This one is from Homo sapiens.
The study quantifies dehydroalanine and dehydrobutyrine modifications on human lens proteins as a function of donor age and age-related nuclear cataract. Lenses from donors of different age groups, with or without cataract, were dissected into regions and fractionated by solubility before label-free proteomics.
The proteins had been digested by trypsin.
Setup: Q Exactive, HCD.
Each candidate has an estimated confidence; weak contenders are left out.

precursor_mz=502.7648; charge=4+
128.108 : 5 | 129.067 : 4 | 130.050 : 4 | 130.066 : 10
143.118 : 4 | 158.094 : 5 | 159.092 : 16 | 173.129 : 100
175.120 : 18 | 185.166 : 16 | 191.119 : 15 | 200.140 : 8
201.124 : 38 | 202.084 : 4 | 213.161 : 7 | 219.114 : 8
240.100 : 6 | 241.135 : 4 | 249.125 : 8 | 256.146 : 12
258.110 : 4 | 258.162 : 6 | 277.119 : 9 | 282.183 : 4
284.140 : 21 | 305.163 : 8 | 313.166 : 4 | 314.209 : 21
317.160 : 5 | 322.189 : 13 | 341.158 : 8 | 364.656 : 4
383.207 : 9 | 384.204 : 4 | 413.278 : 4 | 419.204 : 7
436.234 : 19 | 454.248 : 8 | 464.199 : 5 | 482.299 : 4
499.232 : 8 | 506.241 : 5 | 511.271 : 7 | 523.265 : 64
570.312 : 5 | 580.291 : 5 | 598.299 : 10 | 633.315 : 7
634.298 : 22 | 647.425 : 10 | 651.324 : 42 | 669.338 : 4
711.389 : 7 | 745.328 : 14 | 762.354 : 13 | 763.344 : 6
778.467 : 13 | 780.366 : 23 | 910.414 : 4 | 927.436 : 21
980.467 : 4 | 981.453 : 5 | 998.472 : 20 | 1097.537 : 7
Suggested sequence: SIIVSAGPWVAFEQSNFR 0.99
Modifications: none
Error: +4.3 ppm
Explained intensity: 81%
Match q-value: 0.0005
Taxon: Homo sapiens
Observed mass: 2007.030 Da
Order not fixed by the main ion series: S1-I2, S5-W9
Identified fragments: 175.120: y1 | 322.189: y2 | 436.234: y3 | 523.265: y4 | 651.324: y5 | 780.366: y6 | 927.436: y7 | 998.472: y8 | 1097.537: y9 | 201.124: b2 | 314.209: b3 | 413.278: b4 | 158.094: y1-NH3 | 305.163: y2-NH3 | 419.204: y3-NH3 | 506.241: y4-NH3 | 633.315: y5-H2O | 634.298: y5-NH3 | 317.160: y5-H2O++ | 762.354: y6-H2O | 763.344: y6-NH3 | 910.414: y7-NH3 | 980.467: y8-H2O | 981.453: y8-NH3 | 482.299: b5-H2O | 173.129: a2 | 129.067: internal-AG | 185.166: internal-IV-CO | 191.119: internal-AF-CO | 202.084: internal-SN | 213.161: internal-IV | 219.114: internal-AF | 240.100: internal-EQ-H2O | 249.125: internal-FE-CO | 256.146: internal-PW-CO | 258.110: internal-EQ | 277.119: internal-FE | 284.140: internal-PW | 383.207: internal-PWV | 454.248: internal-PWVA | 159.092: imm(W)